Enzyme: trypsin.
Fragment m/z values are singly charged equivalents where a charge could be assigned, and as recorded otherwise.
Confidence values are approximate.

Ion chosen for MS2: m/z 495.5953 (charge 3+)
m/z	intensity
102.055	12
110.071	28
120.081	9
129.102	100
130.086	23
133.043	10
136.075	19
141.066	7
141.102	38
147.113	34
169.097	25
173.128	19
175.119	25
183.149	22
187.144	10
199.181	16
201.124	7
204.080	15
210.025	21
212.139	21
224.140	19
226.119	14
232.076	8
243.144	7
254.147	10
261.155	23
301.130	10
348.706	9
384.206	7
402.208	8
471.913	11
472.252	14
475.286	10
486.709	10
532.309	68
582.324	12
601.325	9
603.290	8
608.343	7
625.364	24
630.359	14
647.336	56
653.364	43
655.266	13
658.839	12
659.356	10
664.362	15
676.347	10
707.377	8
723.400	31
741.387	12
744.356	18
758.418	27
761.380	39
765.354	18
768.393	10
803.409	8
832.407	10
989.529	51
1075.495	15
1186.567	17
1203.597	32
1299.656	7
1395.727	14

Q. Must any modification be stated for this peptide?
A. Yes, namely deamidation on N9.

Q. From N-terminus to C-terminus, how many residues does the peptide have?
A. 14 amino acid residues.

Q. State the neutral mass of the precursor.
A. Taking the proton mass 1.00728 off the m/z and then multiplying by 3 gives 1483.764 Da.

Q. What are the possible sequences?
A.
* APIKNEANN[Deamidated]GLTNK [99%]

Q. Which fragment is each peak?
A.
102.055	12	imm. E
110.071	28	?
120.081	9	?
129.102	100	y1-18
130.086	23	y1-17
133.043	10	?
136.075	19	?
141.066	7	?
141.102	38	a2
147.113	34	y1
169.097	25	b2
173.128	19	?
175.119	25	?
183.149	22	?
187.144	10	?
199.181	16	?
201.124	7	?
204.080	15	?
210.025	21	?
212.139	21	?
224.140	19	?
226.119	14	?
232.076	8	?
243.144	7	y2-18
254.147	10	b5-17^2+
261.155	23	y2
301.130	10	?
348.706	9	?
384.206	7	?
402.208	8	?
471.913	11	y13^3+
472.252	14	y13^3+ isotope
475.286	10	y4
486.709	10	?
532.309	68	y5
582.324	12	internal PIKNE
601.325	9	?
603.290	8	?
608.343	7	?
625.364	24	a6
630.359	14	?
647.336	56	y6
653.364	43	b6
655.266	13	?
658.839	12	y12^2+
659.356	10	?
664.362	15	?
676.347	10	?
707.377	8	y13^2+
723.400	31	?
741.387	12	?
744.356	18	y7-17
758.418	27	?
761.380	39	y7
765.354	18	?
768.393	10	?
803.409	8	?
832.407	10	y8
989.529	51	?
1075.495	15	y10
1186.567	17	y11-17
1203.597	32	y11
1299.656	7	y12-17
1395.727	14	y13-18